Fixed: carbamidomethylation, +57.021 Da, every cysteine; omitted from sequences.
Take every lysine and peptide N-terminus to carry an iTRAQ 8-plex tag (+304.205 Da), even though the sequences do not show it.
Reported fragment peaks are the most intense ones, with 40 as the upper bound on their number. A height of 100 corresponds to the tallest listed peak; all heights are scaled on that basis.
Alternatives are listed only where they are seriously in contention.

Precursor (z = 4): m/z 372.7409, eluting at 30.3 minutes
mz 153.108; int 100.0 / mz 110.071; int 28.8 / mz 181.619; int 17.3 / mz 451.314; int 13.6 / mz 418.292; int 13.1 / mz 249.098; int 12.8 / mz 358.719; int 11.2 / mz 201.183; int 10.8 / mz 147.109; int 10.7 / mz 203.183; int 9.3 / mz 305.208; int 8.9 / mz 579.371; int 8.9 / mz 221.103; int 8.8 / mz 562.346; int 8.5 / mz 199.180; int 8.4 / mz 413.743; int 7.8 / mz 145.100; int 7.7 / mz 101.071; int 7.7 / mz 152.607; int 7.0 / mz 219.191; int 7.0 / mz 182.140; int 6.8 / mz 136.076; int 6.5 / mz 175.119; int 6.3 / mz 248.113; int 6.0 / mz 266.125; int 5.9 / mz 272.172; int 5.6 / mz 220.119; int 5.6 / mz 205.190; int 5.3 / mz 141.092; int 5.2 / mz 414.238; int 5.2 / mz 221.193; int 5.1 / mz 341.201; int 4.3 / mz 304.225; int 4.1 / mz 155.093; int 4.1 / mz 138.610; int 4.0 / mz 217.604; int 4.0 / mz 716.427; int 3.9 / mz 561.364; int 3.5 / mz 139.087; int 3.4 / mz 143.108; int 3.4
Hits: {"ILIQHQK": 0.95}
Formula: C54[13C]14H118N18[15N]2O16 | Monoisotopic mass: 1486.9445 Da | Precursor error: -6.7 ppm | Bonds covered: 4 of 6 | Protein match: Zinc finger protein 207 (ZNF207, A0A452EEW8) | Location: 25-31 | Protein's organism: Capra hircus | Measured neutral mass: 1486.934 Da
Marked peaks:
101.071 imm. Q
110.071 imm. H
305.208 cleaved tag
358.719 y3++
414.238 y4-NH3++
418.292 b1
451.314 y1
561.364 y2-H2O
562.346 y2-NH3
579.371 y2
716.427 y3

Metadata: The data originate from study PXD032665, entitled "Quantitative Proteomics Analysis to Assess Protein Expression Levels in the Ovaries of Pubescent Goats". The specimen is from Capra hircus. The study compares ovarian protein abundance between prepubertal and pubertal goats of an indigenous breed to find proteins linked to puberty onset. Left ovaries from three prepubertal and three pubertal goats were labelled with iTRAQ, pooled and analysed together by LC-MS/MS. Sample details: strain: Anhui white goat; material: ovary; itraq mix: prepubertal and pubertal ovaries. The proteins were cleaved with trypsin. The peptides were measured on Q Exactive HF.